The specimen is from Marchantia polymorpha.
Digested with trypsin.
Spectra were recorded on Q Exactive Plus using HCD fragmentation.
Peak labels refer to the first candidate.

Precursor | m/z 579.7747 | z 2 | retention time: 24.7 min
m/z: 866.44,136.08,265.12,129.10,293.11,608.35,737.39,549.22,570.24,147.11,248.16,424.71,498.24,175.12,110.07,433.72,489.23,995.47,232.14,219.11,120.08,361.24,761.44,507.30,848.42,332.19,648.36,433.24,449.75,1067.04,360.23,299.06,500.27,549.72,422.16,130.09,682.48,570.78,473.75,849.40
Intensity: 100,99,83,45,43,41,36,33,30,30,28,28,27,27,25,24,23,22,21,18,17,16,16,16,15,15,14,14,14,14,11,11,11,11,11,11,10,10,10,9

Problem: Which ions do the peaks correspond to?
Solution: y1 175.12, y2 232.14, y3 360.23, y4 507.30, y5 608.35, y6 737.39, y7 866.44, y7(2+) 433.72, y8 995.47, y8(2+) 498.24, b2 293.11, b3 422.16, y7-H2O 848.42, y7-NH3 849.40, y7-H2O(2+) 424.71, y8-H2O(2+) 489.23, a2 265.12, immonium F 120.08, immonium Y 136.08

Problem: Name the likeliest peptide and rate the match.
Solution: YEEETFKGR (99%)